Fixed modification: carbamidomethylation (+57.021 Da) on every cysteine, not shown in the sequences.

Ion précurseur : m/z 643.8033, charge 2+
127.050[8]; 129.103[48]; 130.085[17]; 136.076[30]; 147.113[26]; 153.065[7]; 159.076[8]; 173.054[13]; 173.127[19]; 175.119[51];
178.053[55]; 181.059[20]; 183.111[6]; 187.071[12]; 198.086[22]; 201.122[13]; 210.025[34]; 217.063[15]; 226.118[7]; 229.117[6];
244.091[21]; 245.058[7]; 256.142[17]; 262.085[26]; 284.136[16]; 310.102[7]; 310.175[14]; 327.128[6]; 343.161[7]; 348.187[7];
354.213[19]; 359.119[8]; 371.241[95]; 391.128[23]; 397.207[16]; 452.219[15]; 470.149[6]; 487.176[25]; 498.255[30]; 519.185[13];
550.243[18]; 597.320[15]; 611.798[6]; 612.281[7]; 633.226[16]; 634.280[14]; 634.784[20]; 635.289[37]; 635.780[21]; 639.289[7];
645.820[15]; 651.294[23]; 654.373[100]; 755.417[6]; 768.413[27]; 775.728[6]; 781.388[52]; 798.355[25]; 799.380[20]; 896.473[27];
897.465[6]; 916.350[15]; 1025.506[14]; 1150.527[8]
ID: M[Oxidation]NEQNPWPVR - 0.99
Mods: oxidation on M1
Precursor mass error: +3.6 ppm
Protein match: Transportin (tnpo, Q55CQ7)
Protein positions: 439-448
Stretches of unproven order: M1-N2, P6-W7, P8-V9
Fragment matches: 175.119 (y1), 371.241 (y3), 654.373 (y5), 768.413 (y6), 896.473 (y7), 1025.506 (y8), 262.085 (b2), 391.128 (b3), 519.185 (b4), 633.226 (b5), 916.350 (b7), 354.213 (y3-NH3), 198.086 (b2-CH4SO), 245.058 (b2-NH3), 327.128 (b3-CH4SO), 611.798 (prec-CH4SO++), 634.784 (prec-H2O++), 635.289 (prec-NH3++)
Probable second peptide in the scan: LDNM[Oxidation]FTSDSNK, 2+, precursor 644.28. Ions: 147.113 (y1), 229.117 (b2), 343.161 (b3), 348.187 (y3), 550.243 (y5), 651.294 (y6)

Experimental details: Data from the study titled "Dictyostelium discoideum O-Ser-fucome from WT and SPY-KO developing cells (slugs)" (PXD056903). The sample was obtained from Dictyostelium discoideum. Sample conditions: strain: AX3; genotype: wild type; treatment: immunoprecipitation with anti-O-Ser-fucose antibody; extract: anti-FOS immunoprecipitate. Cleavage enzyme: trypsin. The mass spectrometer used was Q Exactive Plus, with HCD as the fragmentation method.